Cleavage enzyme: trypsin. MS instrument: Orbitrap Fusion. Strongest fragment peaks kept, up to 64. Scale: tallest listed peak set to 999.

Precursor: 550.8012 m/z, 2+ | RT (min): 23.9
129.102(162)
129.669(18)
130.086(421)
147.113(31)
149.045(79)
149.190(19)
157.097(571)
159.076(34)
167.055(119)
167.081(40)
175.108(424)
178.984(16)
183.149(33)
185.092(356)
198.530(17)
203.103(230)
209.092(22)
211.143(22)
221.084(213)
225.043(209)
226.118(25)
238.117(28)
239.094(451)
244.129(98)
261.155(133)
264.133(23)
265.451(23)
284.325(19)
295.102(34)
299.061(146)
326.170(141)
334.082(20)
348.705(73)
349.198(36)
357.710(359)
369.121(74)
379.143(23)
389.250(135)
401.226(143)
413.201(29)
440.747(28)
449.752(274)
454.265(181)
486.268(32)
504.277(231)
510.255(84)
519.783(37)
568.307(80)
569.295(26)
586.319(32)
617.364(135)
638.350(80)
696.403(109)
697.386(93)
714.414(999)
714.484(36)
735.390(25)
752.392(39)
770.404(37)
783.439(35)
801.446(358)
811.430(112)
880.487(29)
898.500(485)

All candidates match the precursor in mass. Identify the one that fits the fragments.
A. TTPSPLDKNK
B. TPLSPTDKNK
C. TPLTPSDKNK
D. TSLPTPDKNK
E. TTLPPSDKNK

A (TTPSPLDKNK).

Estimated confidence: confident, 99%
Labelled peaks: 147.113 y1 | 261.155 y2 | 389.250 y3 | 504.277 y4 | 617.364 y5 | 714.414 y6 | 357.710 y6++ | 801.446 y7 | 401.226 y7++ | 898.500 y8 | 449.752 y8++ | 203.103 b2 | 129.102 y1-H2O | 130.086 y1-NH3 | 244.129 y2-NH3 | 486.268 y4-H2O | 696.403 y6-H2O | 697.386 y6-NH3 | 348.705 y6-H2O++ | 349.198 y6-NH3++ | 783.439 y7-H2O | 880.487 y8-H2O | 440.747 y8-H2O++ | 185.092 b2-H2O | 175.108 a2 | 183.149 internal-PL-CO | 211.143 internal-PL | 326.170 internal-PLD | 413.201 internal-SPLD | 454.265 internal-PLDK | 510.255 internal-PSPLD | 568.307 internal-PLDKN | 638.350 internal-PSPLDK